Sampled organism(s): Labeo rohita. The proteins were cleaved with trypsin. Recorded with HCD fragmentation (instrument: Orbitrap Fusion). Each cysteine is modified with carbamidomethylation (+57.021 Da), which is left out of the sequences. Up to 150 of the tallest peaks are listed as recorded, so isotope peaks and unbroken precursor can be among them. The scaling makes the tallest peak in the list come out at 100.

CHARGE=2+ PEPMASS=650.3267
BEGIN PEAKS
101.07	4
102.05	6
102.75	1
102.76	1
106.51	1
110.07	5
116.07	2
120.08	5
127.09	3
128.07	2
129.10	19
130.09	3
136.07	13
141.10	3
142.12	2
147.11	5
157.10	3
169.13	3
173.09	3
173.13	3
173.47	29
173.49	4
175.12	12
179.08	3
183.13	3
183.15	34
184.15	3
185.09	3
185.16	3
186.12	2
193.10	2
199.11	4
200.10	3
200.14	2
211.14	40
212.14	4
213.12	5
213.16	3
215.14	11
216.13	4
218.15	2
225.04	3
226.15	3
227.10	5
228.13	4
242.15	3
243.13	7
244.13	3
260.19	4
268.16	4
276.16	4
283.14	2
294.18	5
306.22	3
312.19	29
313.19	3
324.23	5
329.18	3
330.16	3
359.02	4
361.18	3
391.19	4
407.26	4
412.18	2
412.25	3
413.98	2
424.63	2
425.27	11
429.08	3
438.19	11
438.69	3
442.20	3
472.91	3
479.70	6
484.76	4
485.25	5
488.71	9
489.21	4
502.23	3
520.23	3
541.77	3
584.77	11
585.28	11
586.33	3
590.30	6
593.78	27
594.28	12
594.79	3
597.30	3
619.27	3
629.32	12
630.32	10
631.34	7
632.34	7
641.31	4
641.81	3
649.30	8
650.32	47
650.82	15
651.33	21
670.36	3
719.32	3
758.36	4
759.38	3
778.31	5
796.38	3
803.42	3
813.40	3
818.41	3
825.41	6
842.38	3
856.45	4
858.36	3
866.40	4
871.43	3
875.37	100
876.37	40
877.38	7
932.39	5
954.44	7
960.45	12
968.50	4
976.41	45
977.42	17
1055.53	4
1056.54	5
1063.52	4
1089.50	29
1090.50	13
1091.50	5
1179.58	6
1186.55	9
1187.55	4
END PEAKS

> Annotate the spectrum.
175.12 y1 +R; 391.19 y3 +SE; 520.23 y4 +E; 778.31 y6 +EE; 875.37 y7 +P; 438.19 y7++; 976.41 y8 +T; 488.71 y8++; 1089.50 y9 +L; 1186.55 y10 +P; 593.78 y10++; 211.14 b2 +IP; 324.23 b3 +L; 425.27 b4 +T; 479.70 y8-H2O++; 584.77 y10-H2O++; 306.22 b3-H2O; 407.26 b4-H2O; 183.15 a2; 641.31 precursor-H2O++; 641.81 precursor-NH3++; 650.32 precursor++; 199.11 int(TP); 215.14 int(LT); 227.10 int(PE); 294.18 int(PLT-H2O); 312.19 int(PLT); 102.05 imm(E); 184.15 a2 iso1; 212.14 b2 iso1; 313.19 int(PLT) iso1; 438.69 y7++ iso1; 489.21 y8++ iso1; 585.28 y10-H2O++ iso1; 594.28 y10++ iso1; 594.79 y10++ iso2; 650.82 precursor++ iso1; 876.37 y7 iso1; 877.38 y7 iso2; 977.42 y8 iso1; 1090.50 y9 iso1; 1091.50 y9 iso2; 1187.55 y10 iso1

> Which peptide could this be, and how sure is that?
IPLTPEEESER
P(correct): 0.99
Further peaks fit a co-eluting peptide: LESPIEPGQEAK [z=2] - 147.11 y1; 218.15 y2; 243.13 b2; 330.16 b3; 629.32 y6; 758.36 y7; 968.50 y9; 1055.53 y10